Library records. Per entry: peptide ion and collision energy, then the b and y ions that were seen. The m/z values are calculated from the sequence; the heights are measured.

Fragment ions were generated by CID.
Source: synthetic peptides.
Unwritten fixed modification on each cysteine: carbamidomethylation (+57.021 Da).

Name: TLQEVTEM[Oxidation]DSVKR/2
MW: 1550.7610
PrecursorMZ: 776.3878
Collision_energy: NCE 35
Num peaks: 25
303.214 11 y_2
343.198 15 b_3
376.192 6 y_6^2
402.282 8 y_3
472.240 41 b_4
489.314 78 y_4
491.237 23 y_8^2
540.771 4 y_9^2
571.309 25 b_5
604.341 27 y_5
605.293 40 y_10^2
672.356 10 b_6
689.332 10 b_12^2
751.377 40 y_6
801.399 9 b_7
880.419 47 y_7
948.434 5 b_8
981.467 100 y_8
1063.461 19 b_9
1080.535 44 y_9
1150.493 1 b_10
1209.578 20 y_10
1249.562 10 b_11
1337.637 6 y_11
1377.657 1 b_12

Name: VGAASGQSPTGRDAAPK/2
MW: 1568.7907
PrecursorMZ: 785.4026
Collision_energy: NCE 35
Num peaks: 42
228.134 1 b_3
244.166 22 y_2
299.171 1 b_4
315.203 5 y_3
386.203 25 b_5
386.240 25 y_4
408.222 1 y_8^2
443.225 1 b_6
500.265 1 y_10^2
501.267 3 y_5
535.273 1 b_12^2
564.294 1 y_11^2
571.283 3 b_7
592.786 6 b_13^2
592.805 6 y_12^2
628.305 3 b_14^2
636.321 11 y_13^2
657.368 2 y_6
658.315 3 b_8
663.823 5 b_15^2
671.839 12 y_14^2
707.358 10 y_15^2
712.350 2 b_16^2
714.389 6 y_7
735.868 10 y_16^2
755.368 1 b_9
815.437 2 y_8
856.416 1 b_10
912.490 32 y_9
913.437 12 b_11
999.522 23 y_10
1069.538 4 b_12
1127.580 3 y_11
1184.565 66 b_13
1184.602 66 y_12
1255.603 13 b_14
1271.634 7 y_13
1326.640 100 b_15
1342.671 1 y_14
1413.708 1 y_15
1423.692 1 b_16
1470.729 1 y_16

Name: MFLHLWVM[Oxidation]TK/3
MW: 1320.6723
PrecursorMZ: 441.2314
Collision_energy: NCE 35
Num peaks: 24
147.113 1 y_1
198.102 1 y_3^2
248.160 1 y_2
265.133 1 b_4^2
279.116 6 b_2
321.675 1 b_5^2
340.675 1 y_5^2
392.200 2 b_3
395.196 3 y_3
397.217 9 y_6^2
414.715 4 b_6^2
465.747 6 y_7^2
494.264 6 y_4
522.289 29 y_8^2
529.259 4 b_4
537.767 1 b_8^2
588.291 2 b_9^2
595.823 100 y_9^2
642.343 1 b_5
680.344 4 y_5
793.428 3 y_6
828.423 1 b_6
927.491 1 b_7
930.487 1 y_7